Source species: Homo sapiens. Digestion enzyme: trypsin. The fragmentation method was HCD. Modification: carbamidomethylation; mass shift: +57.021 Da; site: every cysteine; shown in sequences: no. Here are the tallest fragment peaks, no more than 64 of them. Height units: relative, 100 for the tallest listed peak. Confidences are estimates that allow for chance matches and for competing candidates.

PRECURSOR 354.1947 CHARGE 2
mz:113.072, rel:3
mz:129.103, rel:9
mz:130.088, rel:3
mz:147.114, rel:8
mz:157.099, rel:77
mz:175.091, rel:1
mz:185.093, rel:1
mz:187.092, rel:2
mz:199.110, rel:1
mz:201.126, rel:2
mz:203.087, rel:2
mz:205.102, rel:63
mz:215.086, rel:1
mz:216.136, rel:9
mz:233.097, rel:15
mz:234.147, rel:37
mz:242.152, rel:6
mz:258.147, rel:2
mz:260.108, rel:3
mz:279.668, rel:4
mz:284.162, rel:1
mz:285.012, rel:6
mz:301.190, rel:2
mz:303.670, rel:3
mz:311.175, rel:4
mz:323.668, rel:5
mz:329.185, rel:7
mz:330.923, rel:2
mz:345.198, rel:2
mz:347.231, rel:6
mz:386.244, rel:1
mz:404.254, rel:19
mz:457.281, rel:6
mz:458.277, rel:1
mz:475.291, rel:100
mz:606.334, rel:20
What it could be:
1) TMAGLSK (99%)
Modifications: none; Calculated mass: 706.3684 Da; Mass error: +9.2 ppm; Backbone bonds with an ion: 6 of 6; Protein's organism: Homo sapiens; Observed mass: 706.375 Da; Order taken from the database: none
Peak identities: y1 = 147.114, y2 = 234.147, y3 = 347.231, y4 = 404.254, y5 = 475.291, y6 = 606.334, y6(2+) = 303.670, b2 = 233.097, y1-H2O = 129.103, y1-NH3 = 130.088, y2-H2O = 216.136, y4-H2O = 386.244, y5-H2O = 457.281, b2-H2O = 215.086, a2 = 205.102, MA-CO internal = 175.091, LS internal = 201.126, MA internal = 203.087, AGL internal = 242.152, GLS internal = 258.147, MAG internal = 260.108, AGLS internal = 329.185